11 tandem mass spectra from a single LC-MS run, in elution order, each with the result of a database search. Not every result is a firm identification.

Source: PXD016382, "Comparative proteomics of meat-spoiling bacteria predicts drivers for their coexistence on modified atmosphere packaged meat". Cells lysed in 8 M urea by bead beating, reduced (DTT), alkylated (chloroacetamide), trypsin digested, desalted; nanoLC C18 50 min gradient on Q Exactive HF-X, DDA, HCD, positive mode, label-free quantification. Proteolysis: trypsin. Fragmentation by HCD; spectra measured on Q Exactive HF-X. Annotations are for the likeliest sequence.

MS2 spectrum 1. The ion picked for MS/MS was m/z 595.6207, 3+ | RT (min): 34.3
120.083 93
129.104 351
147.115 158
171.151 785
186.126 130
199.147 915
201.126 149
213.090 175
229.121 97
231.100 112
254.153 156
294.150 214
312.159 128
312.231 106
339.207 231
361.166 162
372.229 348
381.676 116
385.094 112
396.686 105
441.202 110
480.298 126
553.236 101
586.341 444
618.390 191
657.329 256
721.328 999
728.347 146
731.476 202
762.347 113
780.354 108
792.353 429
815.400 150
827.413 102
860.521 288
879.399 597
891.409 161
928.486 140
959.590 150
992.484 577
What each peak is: -
Candidates: no peptide assigned
Precursor neutral mass: 1783.840 Da

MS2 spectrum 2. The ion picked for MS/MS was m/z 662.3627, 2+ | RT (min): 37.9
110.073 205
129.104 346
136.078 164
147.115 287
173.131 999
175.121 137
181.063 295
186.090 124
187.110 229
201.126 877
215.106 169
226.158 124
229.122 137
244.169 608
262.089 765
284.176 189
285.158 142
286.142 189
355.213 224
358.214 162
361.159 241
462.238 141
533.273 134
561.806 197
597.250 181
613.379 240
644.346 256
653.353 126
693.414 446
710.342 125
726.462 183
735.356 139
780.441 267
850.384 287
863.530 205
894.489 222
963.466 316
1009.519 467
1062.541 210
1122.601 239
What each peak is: 147.115 y1+, 284.176 y2+, 355.213 y3+, 693.414 y6+, 780.441 y7+, 894.489 y8+, 1009.519 y9+, 1122.601 y10+, 561.806 y10++, 201.126 b2+, 129.104 y1-H2O+, 710.342 b7-NH3+, 173.131 a2+, 653.353 p-NH3++, 229.122 internal LD, 110.073 imm(H)
Candidates:
1. SLLDNSPQIAHK isolated at M+1, probability 90%
Modified residues: none | Calculated monoisotopic mass: 1321.6990 Da | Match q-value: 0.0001 | Organism: Carnobacterium divergens | Precursor neutral mass: 1322.711 Da (M+1 peak) | Residues the ladder does not order: S1-L2, P7-I9

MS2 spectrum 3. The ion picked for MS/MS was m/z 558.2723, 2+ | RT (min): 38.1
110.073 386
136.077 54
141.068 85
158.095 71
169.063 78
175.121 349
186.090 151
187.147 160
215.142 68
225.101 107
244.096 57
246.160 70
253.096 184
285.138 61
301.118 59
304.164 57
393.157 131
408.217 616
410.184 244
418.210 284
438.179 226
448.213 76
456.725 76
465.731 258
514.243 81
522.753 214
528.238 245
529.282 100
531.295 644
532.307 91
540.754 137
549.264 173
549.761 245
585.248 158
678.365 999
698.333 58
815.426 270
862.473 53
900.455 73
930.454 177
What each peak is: 175.121 y1+, 304.164 y2+, 418.210 y3+, 531.295 y4+, 678.365 y5+, 815.426 y6+, 408.217 y6++, 930.454 y7+, 465.731 y7++, 522.753 y8++, 186.090 b2+, 301.118 b3+, 438.179 b4+, 585.248 b5+, 698.333 b6+, 456.725 y7-H2O++, 514.243 y8-NH3++, 169.063 b2-NH3+, 158.095 a2+, 410.184 a4+, 549.264 p-H2O++, 549.761 p-NH3++, 225.101 internal DH-CO, 244.096 internal NE, 253.096 internal DH, 285.138 internal HF, 110.073 imm(H)
Candidates:
1. ANDHFINER, probability 99%
Modified residues: none | Calculated monoisotopic mass: 1114.5156 Da | Precursor error: +13.0 ppm | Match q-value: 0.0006 | Organism: Carnobacterium divergens | Precursor neutral mass: 1114.530 Da | Residues the ladder does not order: none

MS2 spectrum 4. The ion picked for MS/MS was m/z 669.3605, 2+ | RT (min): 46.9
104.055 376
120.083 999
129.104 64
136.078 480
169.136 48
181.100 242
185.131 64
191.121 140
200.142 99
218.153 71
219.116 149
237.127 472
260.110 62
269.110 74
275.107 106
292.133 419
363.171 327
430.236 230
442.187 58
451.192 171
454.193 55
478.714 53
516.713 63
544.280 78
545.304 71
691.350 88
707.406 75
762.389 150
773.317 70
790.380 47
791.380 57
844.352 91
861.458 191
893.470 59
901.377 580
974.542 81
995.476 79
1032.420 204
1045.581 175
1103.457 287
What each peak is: 218.153 y2+, 430.236 y4+, 544.280 y5+, 691.350 y6+, 762.389 y7+, 861.458 y8+, 974.542 y9+, 1045.581 y10+, 292.133 b2+, 363.171 b3+, 129.104 y1-H2O+, 200.142 y2-H2O+, 275.107 b2-NH3+, 185.131 internal AI, 191.121 internal AF-CO, 219.116 internal AF, 120.083 imm(F), 136.078 imm(Y)
Candidates:
1. YQAIVAFNPDAK isolated at M+1, probability 99%
Modified residues: none | Calculated monoisotopic mass: 1335.6823 Da | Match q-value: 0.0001 | Precursor neutral mass: 1336.706 Da (M+1 peak) | Residues the ladder does not order: Y1-Q2, P9-D10, A11-K12

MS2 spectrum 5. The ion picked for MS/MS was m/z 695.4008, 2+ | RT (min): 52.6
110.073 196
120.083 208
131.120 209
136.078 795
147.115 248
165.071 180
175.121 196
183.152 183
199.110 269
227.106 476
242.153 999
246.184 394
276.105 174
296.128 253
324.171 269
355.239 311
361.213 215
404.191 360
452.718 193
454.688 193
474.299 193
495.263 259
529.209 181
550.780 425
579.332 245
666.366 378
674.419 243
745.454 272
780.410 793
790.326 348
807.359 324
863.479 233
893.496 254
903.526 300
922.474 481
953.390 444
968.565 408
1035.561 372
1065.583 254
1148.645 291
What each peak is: 175.121 y1+, 922.474 y8+, 1035.561 y9+, 1148.645 y10+, 242.153 b2+, 355.239 b3+, 136.078 imm(Y)
Candidates:
1. LQILN[+0.9840]AAYEVVR, probability 25%
Precursor neutral mass: 1388.787 Da

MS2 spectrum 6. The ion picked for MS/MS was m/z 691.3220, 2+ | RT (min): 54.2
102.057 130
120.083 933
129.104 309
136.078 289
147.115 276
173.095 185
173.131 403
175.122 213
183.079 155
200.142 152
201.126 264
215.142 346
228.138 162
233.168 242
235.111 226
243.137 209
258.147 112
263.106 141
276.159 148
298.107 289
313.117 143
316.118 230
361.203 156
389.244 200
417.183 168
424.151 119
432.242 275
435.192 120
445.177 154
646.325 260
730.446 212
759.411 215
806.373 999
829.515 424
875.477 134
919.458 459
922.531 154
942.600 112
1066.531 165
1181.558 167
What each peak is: 175.122 y1+, 361.203 y2+, 432.242 y3+, 806.373 y6+, 919.458 y7+, 1066.531 y8+, 1181.558 y9+, 316.118 b3+, 183.079 b2-H2O+, 298.107 b3-H2O+, 445.177 b4-H2O+, 102.057 a1+, 173.095 a2+, 235.111 internal DF-CO, 263.106 internal DF, 120.083 imm(F)
Candidates:
1. EADFIN[+0.9840]C[+57.0215]VAWR, probability 95%
Modified residues: deamidation on N6 and carbamidomethylation on C7 | Calculated monoisotopic mass: 1380.6132 Da | Precursor error: +11.7 ppm | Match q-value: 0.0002 | Precursor neutral mass: 1380.629 Da | Residues the ladder does not order: E1-A2, N6-V8

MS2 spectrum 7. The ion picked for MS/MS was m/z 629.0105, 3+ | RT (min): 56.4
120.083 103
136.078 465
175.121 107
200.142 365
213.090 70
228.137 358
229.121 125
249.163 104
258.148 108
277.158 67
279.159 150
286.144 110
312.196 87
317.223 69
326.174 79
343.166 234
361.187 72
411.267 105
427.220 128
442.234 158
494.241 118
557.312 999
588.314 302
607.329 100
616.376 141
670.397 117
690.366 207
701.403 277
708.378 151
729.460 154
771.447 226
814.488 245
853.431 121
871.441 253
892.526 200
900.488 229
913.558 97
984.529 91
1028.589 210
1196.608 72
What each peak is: 175.121 y1+, 361.187 y3+, 557.312 y5+, 279.159 y5++, 670.397 y6+, 771.447 y7+, 900.488 y8+, 494.241 b4+, 607.329 b5+, 708.378 b6+, 871.441 b7+, 984.529 b8+, 442.234 y8-NH3++, 690.366 b6-H2O+, 853.431 b7-H2O+, 427.220 b7-H2O++, 1196.608 b10-H2O+, 249.163 internal YI-CO, 277.158 internal YI, 286.144 internal VGE, 312.196 internal TLP, 411.267 internal TLPV, 136.078 imm(Y)
Candidates:
1. HDQILTYIETLPVGER isolated at M+1, probability 99%
Modified residues: none | Calculated monoisotopic mass: 1882.9789 Da | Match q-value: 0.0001 | Organism: Carnobacterium divergens | Precursor neutral mass: 1884.010 Da (M+1 peak) | Residues the ladder does not order: H1-I4, P12-V13, G14-E15

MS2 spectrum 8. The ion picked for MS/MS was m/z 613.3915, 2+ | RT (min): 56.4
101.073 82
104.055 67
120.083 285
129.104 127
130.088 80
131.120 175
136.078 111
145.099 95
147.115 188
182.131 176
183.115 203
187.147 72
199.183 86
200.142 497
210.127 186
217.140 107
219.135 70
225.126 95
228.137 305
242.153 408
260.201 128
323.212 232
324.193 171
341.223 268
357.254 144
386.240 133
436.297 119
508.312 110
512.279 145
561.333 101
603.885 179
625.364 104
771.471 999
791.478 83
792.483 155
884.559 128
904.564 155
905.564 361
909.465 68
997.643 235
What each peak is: 147.115 y1+, 260.201 y2+, 561.333 y5+, 771.471 y7+, 386.240 y7++, 884.559 y8+, 997.643 y9+, 228.137 b2+, 341.223 b3+, 129.104 y1-H2O+, 130.088 y1-NH3+, 210.127 b2-H2O+, 323.212 b3-H2O+, 324.193 b3-NH3+, 436.297 b4-H2O+, 101.073 a1+, 200.142 a2+, 603.885 p-H2O++, 512.279 internal PLTAE, 625.364 internal PLTAEL
Candidates:
1. QVLIPLTAELK isolated at M+1, probability 99%
Modified residues: none | Calculated monoisotopic mass: 1223.7489 Da | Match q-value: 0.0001 | Precursor neutral mass: 1224.768 Da (M+1 peak) | Residues the ladder does not order: Q1-V2, P5-L6, T7-E9

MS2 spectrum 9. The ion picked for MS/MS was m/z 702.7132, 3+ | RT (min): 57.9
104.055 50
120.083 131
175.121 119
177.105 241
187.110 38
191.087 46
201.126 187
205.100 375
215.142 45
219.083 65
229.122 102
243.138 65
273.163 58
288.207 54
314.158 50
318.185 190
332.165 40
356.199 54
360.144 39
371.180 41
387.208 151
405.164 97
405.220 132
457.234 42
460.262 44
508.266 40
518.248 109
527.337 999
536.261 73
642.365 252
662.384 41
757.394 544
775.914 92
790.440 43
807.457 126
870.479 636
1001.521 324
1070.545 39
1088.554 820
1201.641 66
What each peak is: 175.121 y1+, 807.457 y7+, 775.914 y14++, 229.122 b2+, 457.234 b4+, 790.440 y7-NH3+, 201.126 a2+, 104.055 imm(M)
Candidates:
1. N[+0.9840]LVEVPMVDSTIPHEVIGR, probability 70%
Precursor neutral mass: 2105.118 Da

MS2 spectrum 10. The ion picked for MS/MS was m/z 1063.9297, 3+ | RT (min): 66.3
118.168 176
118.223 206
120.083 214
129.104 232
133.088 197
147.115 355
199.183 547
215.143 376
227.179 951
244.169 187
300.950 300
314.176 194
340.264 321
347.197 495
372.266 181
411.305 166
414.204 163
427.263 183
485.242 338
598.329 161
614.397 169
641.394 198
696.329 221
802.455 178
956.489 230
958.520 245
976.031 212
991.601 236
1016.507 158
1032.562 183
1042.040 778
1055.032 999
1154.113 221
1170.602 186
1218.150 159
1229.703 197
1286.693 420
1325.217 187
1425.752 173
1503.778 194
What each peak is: 147.115 y1+, 244.169 y2+, 372.266 y3+, 614.397 y5+, 991.601 y8+, 976.031 y17++, 1154.113 y20++, 1218.150 y21++, 1325.217 y23++, 227.179 b2+, 340.264 b3+, 411.305 b4+, 641.394 b6+, 129.104 y1-H2O+, 199.183 a2+, 314.176 internal IAE, 414.204 internal DQIG, 427.263 internal IIAE, 485.242 internal LQDQ
Candidates:
1. LIIAETLQDQIGDTLTTEEIYTLLEKPK isolated at M+1, probability 90%
Modified residues: none | Calculated monoisotopic mass: 3187.7115 Da | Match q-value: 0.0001 | Organism: Carnobacterium divergens | Precursor neutral mass: 3188.767 Da (M+1 peak) | Residues the ladder does not order: D9-I11, G12-I20, Y21-L23, L24-E25

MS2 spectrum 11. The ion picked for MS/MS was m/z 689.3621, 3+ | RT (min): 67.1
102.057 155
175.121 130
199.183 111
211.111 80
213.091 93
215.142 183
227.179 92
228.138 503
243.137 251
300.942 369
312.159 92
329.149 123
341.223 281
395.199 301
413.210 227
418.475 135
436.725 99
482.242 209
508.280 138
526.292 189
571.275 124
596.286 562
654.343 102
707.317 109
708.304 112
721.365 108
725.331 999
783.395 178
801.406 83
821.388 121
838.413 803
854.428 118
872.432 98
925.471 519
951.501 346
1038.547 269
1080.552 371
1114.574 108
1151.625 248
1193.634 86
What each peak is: 175.121 y1+, 482.242 y4+, 596.286 y5+, 725.331 y6+, 838.413 y7+, 951.501 y8+, 1080.552 y9+, 1193.634 y10+, 801.406 b7+, 872.432 b8+, 1114.574 b10+, 707.317 y6-H2O+, 708.304 y6-NH3+, 821.388 y7-NH3+, 213.091 b2-H2O+, 312.159 b3-H2O+, 413.210 b4-H2O+, 526.292 b5-H2O+, 654.343 b6-H2O+, 783.395 b7-H2O+, 854.428 b8-H2O+, 102.057 a1+, 199.183 internal IL-CO, 215.142 internal TL, 227.179 internal IL, 243.137 internal IE, 329.149 internal QEA
Candidates:
1. ETVTLQEAIEILENSGYR isolated at M+1, probability 99%
Modified residues: none | Calculated monoisotopic mass: 2064.0375 Da | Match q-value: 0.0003 | Organism: Carnobacterium divergens | Precursor neutral mass: 2065.064 Da (M+1 peak) | Residues the ladder does not order: E1-E7, S15-Y17